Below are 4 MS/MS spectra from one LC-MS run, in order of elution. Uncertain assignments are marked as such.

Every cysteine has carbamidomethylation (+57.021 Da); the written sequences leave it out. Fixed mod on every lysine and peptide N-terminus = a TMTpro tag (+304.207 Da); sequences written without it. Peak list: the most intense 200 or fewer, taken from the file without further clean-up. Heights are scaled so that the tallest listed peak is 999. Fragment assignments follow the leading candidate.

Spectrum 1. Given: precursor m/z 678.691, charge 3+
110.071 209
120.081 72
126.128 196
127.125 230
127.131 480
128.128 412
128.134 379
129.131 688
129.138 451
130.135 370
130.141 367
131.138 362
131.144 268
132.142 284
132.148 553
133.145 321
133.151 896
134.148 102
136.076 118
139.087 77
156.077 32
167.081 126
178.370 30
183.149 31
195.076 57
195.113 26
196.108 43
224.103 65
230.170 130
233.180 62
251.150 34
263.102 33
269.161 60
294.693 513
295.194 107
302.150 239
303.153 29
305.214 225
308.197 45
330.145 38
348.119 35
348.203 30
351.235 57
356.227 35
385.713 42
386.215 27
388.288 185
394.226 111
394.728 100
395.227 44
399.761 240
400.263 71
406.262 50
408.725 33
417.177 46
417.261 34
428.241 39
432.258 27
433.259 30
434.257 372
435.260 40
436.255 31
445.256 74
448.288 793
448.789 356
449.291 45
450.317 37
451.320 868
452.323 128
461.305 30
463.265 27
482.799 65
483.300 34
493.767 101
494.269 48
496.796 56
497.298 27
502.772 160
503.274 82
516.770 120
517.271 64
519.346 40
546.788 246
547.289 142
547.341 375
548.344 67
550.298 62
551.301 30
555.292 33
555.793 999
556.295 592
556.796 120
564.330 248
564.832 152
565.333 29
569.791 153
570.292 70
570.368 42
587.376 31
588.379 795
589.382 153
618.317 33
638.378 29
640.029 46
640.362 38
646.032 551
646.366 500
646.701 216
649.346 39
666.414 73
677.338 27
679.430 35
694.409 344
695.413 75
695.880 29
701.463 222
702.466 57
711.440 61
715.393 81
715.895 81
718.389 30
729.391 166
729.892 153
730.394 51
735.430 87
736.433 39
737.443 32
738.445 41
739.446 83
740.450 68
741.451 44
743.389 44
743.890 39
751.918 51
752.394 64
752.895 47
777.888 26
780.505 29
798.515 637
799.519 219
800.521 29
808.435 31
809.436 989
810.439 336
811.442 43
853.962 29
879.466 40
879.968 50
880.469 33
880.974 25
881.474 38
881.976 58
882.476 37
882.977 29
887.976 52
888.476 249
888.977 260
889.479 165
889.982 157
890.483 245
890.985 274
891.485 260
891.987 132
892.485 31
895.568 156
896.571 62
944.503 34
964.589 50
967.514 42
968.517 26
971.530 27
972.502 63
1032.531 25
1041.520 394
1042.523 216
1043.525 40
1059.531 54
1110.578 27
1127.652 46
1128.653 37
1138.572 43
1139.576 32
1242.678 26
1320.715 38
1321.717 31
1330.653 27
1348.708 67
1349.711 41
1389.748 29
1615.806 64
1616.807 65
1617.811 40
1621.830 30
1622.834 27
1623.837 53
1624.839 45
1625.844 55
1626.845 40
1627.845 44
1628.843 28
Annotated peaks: 451.320 [y1], 588.379 [y2], 294.693 [y2^2], 701.463 [y3], 351.235 [y3^2], 798.515 [y4], 399.761 [y4^2], 895.568 [y5], 448.288 [y5^2], 434.257 [b1], 547.341 [b2], 694.409 [b3], 809.436 [b4], 972.502 [b5], 570.368 [y2-H2O], 780.505 [y4-H2O], 964.589 [y6-H3PO4], 482.799 [y6-H3PO4^2], 1127.652 [y7-H3PO4], 564.330 [y7-H3PO4^2], 1242.678 [y8-H3PO4], 1389.748 [y9-H3PO4], 751.918 [y10-H3PO4^2], 1041.520 [b6-H3PO4], 1138.572 [b7-H3PO4], 1348.708 [b9-H3PO4], 743.389 [b10-H3PO4^2], 406.262 [a1], 519.346 [a2], 666.414 [a3], 944.503 [a5], 646.032 [precursor-H3PO4^3], 195.113 [int PP], 251.150 [int LH], 263.102 [int FD], 308.197 [int PPL], 348.203 [int PLH], 445.256 [int PPLH], 110.071 [imm H], 120.081 [imm F], 136.076 [imm Y], 305.214 [tag ion], 126.128 [reporter], 127.125 [reporter], 127.131 [reporter], 128.128 [reporter], 128.134 [reporter], 129.131 [reporter], 129.138 [reporter], 130.135 [reporter], 130.141 [reporter], 131.138 [reporter], 131.144 [reporter], 132.142 [reporter], 132.148 [reporter], 133.145 [reporter], 133.151 [reporter], 134.148 [reporter], 295.194 [y2^2 isotope], 400.263 [y4^2 isotope], 435.260 [b1 isotope], 448.789 [y5^2 isotope], 449.291 [y5^2 2nd isotope], 452.323 [y1 isotope], 483.300 [y6-H3PO4^2 isotope], 548.344 [b2 isotope], 564.832 [y7-H3PO4^2 isotope], 565.333 [y7-H3PO4^2 2nd isotope], 589.382 [y2 isotope], 646.366 [precursor-H3PO4^3 isotope], 646.701 [precursor-H3PO4^3 2nd isotope], 695.413 [b3 isotope], 702.466 [y3 isotope], 743.890 [b10-H3PO4^2 isotope], 799.519 [y4 isotope], 800.521 [y4 2nd isotope], 810.439 [b4 isotope], 811.442 [b4 2nd isotope], 896.571 [y5 isotope], 1042.523 [b6-H3PO4 isotope], 1043.525 [b6-H3PO4 2nd isotope], 1128.653 [y7-H3PO4 isotope], 1139.576 [b7-H3PO4 isotope], 1349.711 [b9-H3PO4 isotope]
Interpretation: ELFDYS[Phospho]PPLHK (99%)
Modifications: phosphorylation on S6; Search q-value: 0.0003

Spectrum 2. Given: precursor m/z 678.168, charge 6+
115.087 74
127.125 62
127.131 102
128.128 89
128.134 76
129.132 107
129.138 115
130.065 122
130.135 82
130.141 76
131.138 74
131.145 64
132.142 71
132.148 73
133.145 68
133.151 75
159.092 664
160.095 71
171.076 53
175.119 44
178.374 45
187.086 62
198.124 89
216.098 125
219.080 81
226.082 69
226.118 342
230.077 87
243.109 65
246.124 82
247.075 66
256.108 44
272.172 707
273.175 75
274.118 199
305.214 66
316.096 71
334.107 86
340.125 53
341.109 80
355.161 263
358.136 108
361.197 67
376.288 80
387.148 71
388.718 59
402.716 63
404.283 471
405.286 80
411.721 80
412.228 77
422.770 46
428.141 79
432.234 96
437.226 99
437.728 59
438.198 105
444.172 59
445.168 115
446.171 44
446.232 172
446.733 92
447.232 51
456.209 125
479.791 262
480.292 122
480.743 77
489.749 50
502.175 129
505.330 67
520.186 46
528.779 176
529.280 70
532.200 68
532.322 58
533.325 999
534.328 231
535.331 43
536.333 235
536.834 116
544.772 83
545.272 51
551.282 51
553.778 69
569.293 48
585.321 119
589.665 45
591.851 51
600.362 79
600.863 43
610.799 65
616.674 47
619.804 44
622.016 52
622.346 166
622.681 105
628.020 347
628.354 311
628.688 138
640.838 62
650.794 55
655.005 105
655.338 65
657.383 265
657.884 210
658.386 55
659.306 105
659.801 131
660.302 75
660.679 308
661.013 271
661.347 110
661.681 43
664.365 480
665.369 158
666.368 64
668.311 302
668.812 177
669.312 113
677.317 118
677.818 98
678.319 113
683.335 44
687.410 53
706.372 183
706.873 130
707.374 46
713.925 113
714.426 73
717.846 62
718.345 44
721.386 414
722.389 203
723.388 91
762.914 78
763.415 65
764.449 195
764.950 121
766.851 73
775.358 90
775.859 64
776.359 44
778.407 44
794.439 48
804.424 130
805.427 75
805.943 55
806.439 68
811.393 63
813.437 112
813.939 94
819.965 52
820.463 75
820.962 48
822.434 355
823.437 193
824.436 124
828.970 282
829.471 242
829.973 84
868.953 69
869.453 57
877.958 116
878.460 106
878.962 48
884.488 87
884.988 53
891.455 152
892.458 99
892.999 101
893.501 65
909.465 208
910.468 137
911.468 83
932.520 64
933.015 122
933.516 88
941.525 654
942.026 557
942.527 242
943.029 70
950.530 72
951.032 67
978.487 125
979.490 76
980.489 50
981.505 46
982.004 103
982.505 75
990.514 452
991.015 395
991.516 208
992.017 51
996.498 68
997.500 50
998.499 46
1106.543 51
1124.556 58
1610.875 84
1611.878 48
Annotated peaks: 175.119 [y1], 272.172 [y2], 528.779 [y6^2], 585.321 [y7^2], 706.372 [y9^2], 762.914 [y10^2], 813.437 [y11^2], 877.958 [y12^2], 990.514 [y14^2], 660.679 [y14^3], 404.283 [b1], 533.325 [b2], 664.365 [b3], 721.386 [b4], 822.434 [b5], 909.465 [b6], 996.498 [b7], 1124.556 [b8], 412.228 [y4-H3PO4], 422.770 [y5-H3PO4^2], 479.791 [y6-H3PO4^2], 536.333 [y7-H3PO4^2], 600.362 [y8-H3PO4^2], 640.838 [y8-NH3^2], 657.383 [y9-H3PO4^2], 713.925 [y10-H3PO4^2], 764.449 [y11-H3PO4^2], 828.970 [y12-H3PO4^2], 868.953 [y12-H2O^2], 892.999 [y13-H3PO4^2], 941.525 [y14-H3PO4^2], 981.505 [y14-H2O^2], 982.004 [y14-NH3^2], 804.424 [b5-H2O], 891.455 [b6-H2O], 978.487 [b7-H2O], 1106.543 [b8-H2O], 376.288 [a1], 505.330 [a2], 794.439 [a5], 198.124 [int PQ-CO], 216.098 [int SQ], 219.080 [int MS], 226.118 [int PQ], 230.077 [int ND], 243.109 [int QN], 246.124 [int SW-CO], 247.075 [int DM], 256.108 [int SW-H2O], 274.118 [int SW], 316.096 [int DMS-H2O], 334.107 [int DMS], 355.161 [int PQE], 358.136 [int QND], 444.172 [int NDVD], 445.168 [int SQND], 456.209 [int PQET], 520.186 [int DMSW], 569.293 [int PQETL], 683.335 [int PQETLN], 159.092 [imm W], 305.214 [tag ion], 127.125 [reporter], 127.131 [reporter], 128.128 [reporter], 128.134 [reporter], 129.132 [reporter], 129.138 [reporter], 130.135 [reporter], 130.141 [reporter], 131.138 [reporter], 131.145 [reporter], 132.142 [reporter], 132.148 [reporter], 133.145 [reporter], 133.151 [reporter], 160.095 [imm W isotope], 273.175 [y2 isotope], 405.286 [b1 isotope], 446.171 [int SQND isotope], 480.292 [y6-H3PO4^2 isotope], 529.280 [y6^2 isotope], 534.328 [b2 isotope], 535.331 [b2 2nd isotope], 536.834 [y7-H3PO4^2 isotope], 600.863 [y8-H3PO4^2 isotope], 657.884 [y9-H3PO4^2 isotope], 658.386 [y9-H3PO4^2 2nd isotope], 661.013 [y14^3 isotope], 661.347 [y14^3 2nd isotope], 661.681 [y14^3 3rd isotope], 665.369 [b3 isotope], 666.368 [b3 2nd isotope], 706.873 [y9^2 isotope], 707.374 [y9^2 2nd isotope], 714.426 [y10-H3PO4^2 isotope], 722.389 [b4 isotope], 723.388 [b4 2nd isotope], 763.415 [y10^2 isotope], 764.950 [y11-H3PO4^2 isotope], 805.427 [b5-H2O isotope], 813.939 [y11^2 isotope], 823.437 [b5 isotope], 824.436 [b5 2nd isotope], 829.471 [y12-H3PO4^2 isotope], 829.973 [y12-H3PO4^2 2nd isotope], 869.453 [y12-H2O^2 isotope], 878.460 [y12^2 isotope], 878.962 [y12^2 2nd isotope], 892.458 [b6-H2O isotope], 893.501 [y13-H3PO4^2 isotope], 910.468 [b6 isotope], 911.468 [b6 2nd isotope], 942.026 [y14-H3PO4^2 isotope], 942.527 [y14-H3PO4^2 2nd isotope], 943.029 [y14-H3PO4^2 3rd isotope], 979.490 [b7-H2O isotope], 980.489 [b7-H2O 2nd isotope], 982.505 [y14-NH3^2 isotope], 991.015 [y14^2 isotope], 991.516 [y14^2 2nd isotope], 992.017 [y14^2 3rd isotope], 997.500 [b7 isotope], 998.499 [b7 2nd isotope]
Interpretation: VEMGTSSQNDVDMSWIPQETLNQINKAS[Phospho]PR (99%)
Modifications: phosphorylation on S28; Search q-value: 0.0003

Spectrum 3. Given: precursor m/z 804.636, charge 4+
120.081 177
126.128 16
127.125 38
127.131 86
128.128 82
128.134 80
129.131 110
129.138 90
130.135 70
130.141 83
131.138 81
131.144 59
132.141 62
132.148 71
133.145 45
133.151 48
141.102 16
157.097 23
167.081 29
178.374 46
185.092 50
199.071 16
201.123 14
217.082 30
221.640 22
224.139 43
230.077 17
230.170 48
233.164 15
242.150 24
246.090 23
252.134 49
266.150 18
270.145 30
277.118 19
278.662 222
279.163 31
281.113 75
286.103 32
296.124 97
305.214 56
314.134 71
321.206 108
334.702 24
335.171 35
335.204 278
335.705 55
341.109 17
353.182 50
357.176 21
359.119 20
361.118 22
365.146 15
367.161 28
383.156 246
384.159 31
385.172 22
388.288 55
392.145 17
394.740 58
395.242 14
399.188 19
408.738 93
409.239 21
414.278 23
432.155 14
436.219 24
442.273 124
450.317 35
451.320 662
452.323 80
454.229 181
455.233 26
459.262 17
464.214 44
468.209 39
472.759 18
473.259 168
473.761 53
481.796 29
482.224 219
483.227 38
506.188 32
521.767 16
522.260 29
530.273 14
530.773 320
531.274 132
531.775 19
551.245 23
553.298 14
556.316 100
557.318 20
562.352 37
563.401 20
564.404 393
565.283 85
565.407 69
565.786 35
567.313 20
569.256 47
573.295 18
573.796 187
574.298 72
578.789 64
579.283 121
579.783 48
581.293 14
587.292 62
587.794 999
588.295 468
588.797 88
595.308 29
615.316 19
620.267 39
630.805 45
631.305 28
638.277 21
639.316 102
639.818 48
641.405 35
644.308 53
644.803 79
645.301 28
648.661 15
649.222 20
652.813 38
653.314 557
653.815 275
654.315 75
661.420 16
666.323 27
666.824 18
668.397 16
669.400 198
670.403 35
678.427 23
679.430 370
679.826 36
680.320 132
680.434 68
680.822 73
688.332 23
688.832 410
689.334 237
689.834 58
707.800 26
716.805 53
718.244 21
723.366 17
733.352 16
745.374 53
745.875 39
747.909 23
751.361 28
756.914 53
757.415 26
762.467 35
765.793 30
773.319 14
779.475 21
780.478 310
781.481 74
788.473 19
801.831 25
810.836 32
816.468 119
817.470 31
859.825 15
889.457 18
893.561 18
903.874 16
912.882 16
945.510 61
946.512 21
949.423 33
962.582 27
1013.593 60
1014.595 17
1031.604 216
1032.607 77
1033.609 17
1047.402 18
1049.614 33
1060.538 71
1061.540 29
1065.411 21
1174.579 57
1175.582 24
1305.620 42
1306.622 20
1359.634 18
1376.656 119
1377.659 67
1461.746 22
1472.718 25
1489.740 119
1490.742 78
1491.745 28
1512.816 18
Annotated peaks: 451.320 [y1], 564.404 [y2], 679.430 [y3], 780.478 [y4], 893.561 [y5], 442.273 [b1], 221.640 [b1^2], 556.316 [b2], 278.662 [b2^2], 669.400 [b3], 335.204 [b3^2], 816.468 [b4], 408.738 [b4^2], 945.510 [b5], 473.259 [b5^2], 1060.538 [b6], 530.773 [b6^2], 1174.579 [b7], 587.794 [b7^2], 1305.620 [b8], 653.314 [b8^2], 1376.656 [b9], 688.832 [b9^2], 1489.740 [b10], 745.374 [b10^2], 661.420 [y3-H2O], 762.467 [y4-H2O], 962.582 [y6-H3PO4], 481.796 [y6-H3PO4^2], 1049.614 [y7-H3PO4], 615.316 [y8-NH3^2], 270.145 [b2-NH3^2], 521.767 [b6-H2O^2], 522.260 [b6-NH3^2], 578.789 [b7-H2O^2], 579.283 [b7-NH3^2], 644.308 [b8-H2O^2], 644.803 [b8-NH3^2], 1359.634 [b9-NH3], 679.826 [b9-H2O^2], 680.320 [b9-NH3^2], 1472.718 [b10-NH3], 414.278 [a1], 641.405 [a3], 788.473 [a4], 1461.746 [a10], 157.097 [int PS-CO], 167.081 [int PS-H2O], 185.092 [int PS], 199.071 [int SE-H2O], 217.082 [int SE], 230.077 [int DN], 246.090 [int NM], 277.118 [int FE], 296.124 [int PSE-H2O], 314.134 [int PSE], 341.109 [int EDN-H2O], 359.119 [int EDN], 361.118 [int DNM], 392.145 [int FED], 432.155 [int DNMA], 506.188 [int FEDN], 120.081 [imm F], 305.214 [tag ion], 126.128 [reporter], 127.125 [reporter], 127.131 [reporter], 128.128 [reporter], 128.134 [reporter], 129.131 [reporter], 129.138 [reporter], 130.135 [reporter], 130.141 [reporter], 131.138 [reporter], 131.144 [reporter], 132.141 [reporter], 132.148 [reporter], 133.145 [reporter], 133.151 [reporter], 279.163 [b2^2 isotope], 335.705 [b3^2 isotope], 409.239 [b4^2 isotope], 452.323 [y1 isotope], 473.761 [b5^2 isotope], 531.274 [b6^2 isotope], 531.775 [b6^2 2nd isotope], 557.318 [b2 isotope], 565.407 [y2 isotope], 579.783 [b7-NH3^2 isotope], 588.295 [b7^2 isotope], 588.797 [b7^2 2nd isotope], 645.301 [b8-NH3^2 isotope], 653.815 [b8^2 isotope], 654.315 [b8^2 2nd isotope], 670.403 [b3 isotope], 680.434 [y3 isotope], 680.822 [b9-NH3^2 isotope], 689.334 [b9^2 isotope], 689.834 [b9^2 2nd isotope], 745.875 [b10^2 isotope], 781.481 [y4 isotope], 817.470 [b4 isotope], 946.512 [b5 isotope], 1061.540 [b6 isotope], 1175.582 [b7 isotope], 1306.622 [b8 isotope], 1377.659 [b9 isotope], 1490.742 [b10 isotope], 1491.745 [b10 2nd isotope]
Interpretation: HNLFEDNMALPSES[Phospho]VSS[Phospho]LTDLK (45%); else HNLFEDNMALPS[Phospho]ESVSS[Phospho]LTDLK (30%); else HNLFEDNMALPSES[Phospho]VS[Phospho]SLTDLK (10%); else HNLFEDNMALPS[Phospho]ESVS[Phospho]SLTDLK (5%)

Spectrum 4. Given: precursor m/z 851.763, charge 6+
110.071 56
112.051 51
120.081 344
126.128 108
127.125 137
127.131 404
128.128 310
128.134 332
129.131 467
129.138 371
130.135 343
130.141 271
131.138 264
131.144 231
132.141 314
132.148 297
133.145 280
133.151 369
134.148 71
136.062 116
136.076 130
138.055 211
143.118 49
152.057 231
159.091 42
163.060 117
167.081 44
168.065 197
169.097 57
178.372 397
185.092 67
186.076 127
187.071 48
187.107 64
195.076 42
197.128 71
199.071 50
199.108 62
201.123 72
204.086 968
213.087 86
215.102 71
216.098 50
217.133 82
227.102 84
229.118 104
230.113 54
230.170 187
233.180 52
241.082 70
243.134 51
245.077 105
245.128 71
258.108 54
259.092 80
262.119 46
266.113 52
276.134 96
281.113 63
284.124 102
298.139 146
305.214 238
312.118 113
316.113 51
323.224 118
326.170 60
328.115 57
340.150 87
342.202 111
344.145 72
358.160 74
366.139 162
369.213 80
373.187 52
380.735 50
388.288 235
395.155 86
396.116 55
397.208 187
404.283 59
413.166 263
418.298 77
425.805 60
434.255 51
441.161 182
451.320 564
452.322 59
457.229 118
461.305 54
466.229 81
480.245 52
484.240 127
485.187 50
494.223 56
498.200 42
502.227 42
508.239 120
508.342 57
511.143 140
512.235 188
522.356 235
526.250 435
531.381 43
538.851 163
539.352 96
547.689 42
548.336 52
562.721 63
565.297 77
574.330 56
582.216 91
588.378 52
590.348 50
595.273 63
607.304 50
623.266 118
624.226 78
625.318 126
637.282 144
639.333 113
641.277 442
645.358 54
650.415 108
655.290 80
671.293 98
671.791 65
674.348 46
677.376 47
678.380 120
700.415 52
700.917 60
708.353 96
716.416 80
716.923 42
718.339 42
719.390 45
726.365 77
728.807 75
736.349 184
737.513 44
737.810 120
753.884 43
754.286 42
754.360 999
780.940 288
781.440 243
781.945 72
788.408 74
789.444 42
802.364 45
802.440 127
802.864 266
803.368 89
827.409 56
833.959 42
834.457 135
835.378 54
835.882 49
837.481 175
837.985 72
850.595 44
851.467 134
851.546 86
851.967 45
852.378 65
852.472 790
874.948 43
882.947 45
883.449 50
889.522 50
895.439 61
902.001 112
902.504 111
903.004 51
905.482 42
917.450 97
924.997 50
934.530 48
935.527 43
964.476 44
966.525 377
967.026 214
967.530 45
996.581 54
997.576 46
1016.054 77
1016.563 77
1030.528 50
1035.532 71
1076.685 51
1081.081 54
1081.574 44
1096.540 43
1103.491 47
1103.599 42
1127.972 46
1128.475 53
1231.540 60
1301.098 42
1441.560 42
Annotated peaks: 451.320 [y1], 522.356 [y2], 650.415 [y3], 996.581 [y6], 737.513 [b1], 425.805 [b2^2], 1076.685 [b4], 538.851 [b4^2], 716.416 [b7^2], 780.940 [b8^2], 837.481 [b9^2], 902.001 [b10^2], 966.525 [b11^2], 1016.054 [b12^2], 789.444 [y12-H2O^2], 120.081 [imm F], 305.214 [tag ion], 126.128 [reporter], 127.125 [reporter], 127.131 [reporter], 128.128 [reporter], 128.134 [reporter], 129.131 [reporter], 129.138 [reporter], 130.135 [reporter], 130.141 [reporter], 131.138 [reporter], 131.144 [reporter], 132.141 [reporter], 132.148 [reporter], 133.145 [reporter], 133.151 [reporter], 134.148 [reporter], 452.322 [y1 isotope], 539.352 [b4^2 isotope], 716.923 [b7^2 isotope], 781.440 [b8^2 isotope], 781.945 [b8^2 2nd isotope], 837.985 [b9^2 isotope], 902.504 [b10^2 isotope], 903.004 [b10^2 2nd isotope], 967.026 [b11^2 isotope], 967.530 [b11^2 2nd isotope], 997.576 [y6 isotope], 1016.563 [b12^2 isotope]
Interpretation: KLPEPEEEIEEVEVS[Phospho]EEEGEDPALDSLSQAIAFQQAK (35%); else KLPEPEEEIEEVEVSEEEGEDPALDSLS[Phospho]QAIAFQQAK (25%); else KLPEPEEEIEEVEVSEEEGEDPALDS[Phospho]LSQAIAFQQAK (25%)

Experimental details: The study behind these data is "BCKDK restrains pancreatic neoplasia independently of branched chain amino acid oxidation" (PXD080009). Source organism: Mus musculus. Mouse pancreas tissue from a KRAS G12D PanIN model was analysed to study the role of BCKDK and BCKDH complex loss in pancreatic neoplasia. Phosphopeptides were enriched and quantified with TMT 16-plex labelling. Conditions of this sample: material: pancreas tissue; extract: phosphopeptide enrichment (Fe-NTA). Proteolysis was carried out with trypsin. Acquired on Orbitrap Fusion Lumos with HCD.